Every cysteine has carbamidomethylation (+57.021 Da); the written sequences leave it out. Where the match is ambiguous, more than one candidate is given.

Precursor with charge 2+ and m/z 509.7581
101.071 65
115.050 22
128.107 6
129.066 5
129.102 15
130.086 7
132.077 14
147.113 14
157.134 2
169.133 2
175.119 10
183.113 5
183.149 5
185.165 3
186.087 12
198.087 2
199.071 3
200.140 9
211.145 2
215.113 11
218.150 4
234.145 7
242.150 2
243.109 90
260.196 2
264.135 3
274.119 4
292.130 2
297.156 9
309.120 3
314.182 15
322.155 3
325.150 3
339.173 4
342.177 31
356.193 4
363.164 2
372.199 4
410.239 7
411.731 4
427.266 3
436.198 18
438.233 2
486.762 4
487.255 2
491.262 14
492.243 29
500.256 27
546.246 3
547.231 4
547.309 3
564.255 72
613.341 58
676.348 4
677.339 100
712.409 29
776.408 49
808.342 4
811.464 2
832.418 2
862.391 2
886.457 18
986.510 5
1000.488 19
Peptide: GGQVIQNM[Oxidation]R - 99%
Modified residues: oxidation on M8; Chemical formula: C40H71N15O14S; Calculated mass: 1017.5026 Da; Precursor error: -0.9 ppm; Bond coverage: 7 of 8; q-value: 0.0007; Order taken from the database: none
Interpreted peaks: 101.071 (imm(Q)); 115.050 (b2+); 175.119 (y1+); 186.087 (internal-GQ); 215.113 (a3+); 242.150 (internal-IQ); 243.109 (b3+); 274.119 (y4-NH3++); 314.182 (a4+); 322.155 (y2+); 325.150 (b4-NH3+); 339.173 (y5++); 342.177 (b4+); 356.193 (internal-IQN); 372.199 (y3-CH4SO+); 436.198 (y3+); 438.233 (b5-NH3+); 500.256 (y4-CH4SO+); 546.246 (y4-H2O+); 547.231 (y4-NH3+); 564.255 (y4+); 613.341 (y5-CH4SO+); 677.339 (y5+); 712.409 (y6-CH4SO+); 776.408 (y6+)

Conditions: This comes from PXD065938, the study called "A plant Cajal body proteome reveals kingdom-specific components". Taxonomy: Nicotiana benthamiana. Cleaved with trypsin. These are deconvoluted peaks, so an ion of higher charge, the precursor included, can appear at its 1+ m/z.